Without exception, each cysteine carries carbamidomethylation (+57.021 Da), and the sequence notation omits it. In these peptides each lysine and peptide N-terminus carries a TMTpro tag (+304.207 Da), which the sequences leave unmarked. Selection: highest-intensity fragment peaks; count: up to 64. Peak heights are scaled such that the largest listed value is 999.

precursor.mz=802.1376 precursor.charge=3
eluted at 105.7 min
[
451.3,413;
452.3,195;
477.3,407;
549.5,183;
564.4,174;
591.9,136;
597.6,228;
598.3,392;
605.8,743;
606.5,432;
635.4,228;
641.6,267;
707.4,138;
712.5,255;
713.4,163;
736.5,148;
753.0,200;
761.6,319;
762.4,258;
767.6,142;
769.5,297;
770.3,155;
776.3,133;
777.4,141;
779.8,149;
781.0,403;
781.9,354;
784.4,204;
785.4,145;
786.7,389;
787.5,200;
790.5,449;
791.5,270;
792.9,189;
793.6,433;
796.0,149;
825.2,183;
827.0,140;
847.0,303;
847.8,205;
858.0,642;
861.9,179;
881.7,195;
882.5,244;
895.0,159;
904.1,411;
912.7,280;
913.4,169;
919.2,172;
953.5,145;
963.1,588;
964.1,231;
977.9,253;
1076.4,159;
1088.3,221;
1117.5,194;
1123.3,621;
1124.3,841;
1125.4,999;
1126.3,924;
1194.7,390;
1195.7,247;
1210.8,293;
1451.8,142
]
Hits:
* TKDSGLPSQGLNFK (99%)
Modifications: only the fixed ones
Protein match: Disks large homolog 1 (DLG1, Q12959)
Fragment ions: {"451.3": "y1", "477.3": "b3^2+", "549.5": "y7^2+ or b5^2+", "598.3": "y2", "605.8": "b6^2+", "712.5": "y3", "753.0": "b9-H2O^2+", "784.4": "y12^2+", "790.5": "b10^2+", "847.0": "b11^2+", "882.5": "y5", "895.0": "b12-H2O^2+", "904.1": "b12^2+", "953.5": "b3", "977.9": "b13^2+", "1194.7": "y8", "1195.7": "y8 13C", "1210.8": "b6", "1451.8": "y11"}

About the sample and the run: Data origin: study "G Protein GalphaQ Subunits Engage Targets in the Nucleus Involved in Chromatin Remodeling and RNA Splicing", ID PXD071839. The sample analysed here came from Homo sapiens. Sample conditions: strain: HEK293A; material: cells; extract: streptavidin pulldown of biotinylated proteins; multiplexed conditions: Galphaq(Q209L)-TurboID, Galphaq(wild type)-TurboID, TurboID-CaaX control. Proteolysis: trypsin. Tandem mass spectra were obtained on Orbitrap Fusion by means of CID fragmentation. MS2 resolution: low (0.5 m/z tolerance).